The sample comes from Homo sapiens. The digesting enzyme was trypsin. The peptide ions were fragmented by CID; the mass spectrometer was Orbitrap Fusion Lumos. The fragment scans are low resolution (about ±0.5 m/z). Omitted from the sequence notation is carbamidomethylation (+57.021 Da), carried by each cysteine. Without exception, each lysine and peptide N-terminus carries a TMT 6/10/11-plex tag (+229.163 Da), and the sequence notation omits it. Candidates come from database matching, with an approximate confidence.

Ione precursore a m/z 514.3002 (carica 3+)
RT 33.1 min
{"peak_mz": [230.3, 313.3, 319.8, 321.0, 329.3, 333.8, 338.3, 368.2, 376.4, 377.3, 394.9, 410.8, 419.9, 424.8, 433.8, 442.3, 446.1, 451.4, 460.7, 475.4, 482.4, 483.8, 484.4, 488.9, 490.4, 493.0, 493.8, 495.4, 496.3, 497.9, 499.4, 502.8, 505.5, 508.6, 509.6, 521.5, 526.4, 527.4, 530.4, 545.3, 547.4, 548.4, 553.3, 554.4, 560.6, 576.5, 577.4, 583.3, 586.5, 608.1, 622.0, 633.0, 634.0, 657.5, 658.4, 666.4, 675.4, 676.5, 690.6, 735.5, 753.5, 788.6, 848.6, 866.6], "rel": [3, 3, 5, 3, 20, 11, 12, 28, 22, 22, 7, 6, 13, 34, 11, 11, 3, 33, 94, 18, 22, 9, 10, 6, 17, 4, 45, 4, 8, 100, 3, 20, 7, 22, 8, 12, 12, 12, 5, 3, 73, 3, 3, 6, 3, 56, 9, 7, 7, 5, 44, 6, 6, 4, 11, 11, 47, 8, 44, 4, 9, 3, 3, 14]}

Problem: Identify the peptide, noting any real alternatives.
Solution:
1. EHGLSIQGNK: 99%

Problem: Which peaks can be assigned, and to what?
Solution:
376.4 y1
490.4 y2
547.4 y3
675.4 y4
338.3 y4++
788.6 y5
394.9 y5++
496.3 b2
553.3 b3
666.4 b4
333.8 b4++
753.5 b5
866.6 b6
433.8 b6++
497.9 b7++
526.4 b8++
530.4 y3-NH3
657.5 y4-H2O
658.4 y4-NH3
735.5 b5-H2O
848.6 b6-H2O
424.8 b6-H2O++
508.6 precursor-H2O+++
548.4 y3 isotope
676.5 y4 isotope

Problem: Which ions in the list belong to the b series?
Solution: b2, b3, b4, b5, b6, b7 and b8.

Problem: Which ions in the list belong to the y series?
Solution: y1, y2, y3, y4 and y5.

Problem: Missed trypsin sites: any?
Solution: None present.

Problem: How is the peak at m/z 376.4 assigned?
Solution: At m/z 376.4 the ion is y1, which denotes the last residue (K), charge 1+.